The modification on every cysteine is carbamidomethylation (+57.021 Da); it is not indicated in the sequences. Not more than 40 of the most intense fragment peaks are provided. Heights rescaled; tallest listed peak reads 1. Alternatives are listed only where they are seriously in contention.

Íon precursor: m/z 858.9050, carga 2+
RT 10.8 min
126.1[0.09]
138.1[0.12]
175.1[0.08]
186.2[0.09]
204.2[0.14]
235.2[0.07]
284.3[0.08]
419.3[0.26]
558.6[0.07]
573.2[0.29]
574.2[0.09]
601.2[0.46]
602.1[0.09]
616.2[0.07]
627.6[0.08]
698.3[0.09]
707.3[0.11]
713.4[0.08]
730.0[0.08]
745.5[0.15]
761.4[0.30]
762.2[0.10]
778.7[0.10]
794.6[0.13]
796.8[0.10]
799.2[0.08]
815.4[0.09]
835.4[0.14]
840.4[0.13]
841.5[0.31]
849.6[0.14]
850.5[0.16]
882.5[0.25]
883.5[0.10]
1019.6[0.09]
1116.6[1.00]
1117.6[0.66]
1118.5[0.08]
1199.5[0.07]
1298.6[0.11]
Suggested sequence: unassigned
Neutral mass: 1715.795 Da

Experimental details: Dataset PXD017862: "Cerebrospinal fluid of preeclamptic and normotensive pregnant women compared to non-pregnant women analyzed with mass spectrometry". Species: Homo sapiens. Conditions of this sample: material: cerebrospinal fluid. The proteins were cleaved with trypsin. These are HCD spectra acquired on Orbitrap Fusion Lumos. Fragment m/z values are accurate only to about 0.5.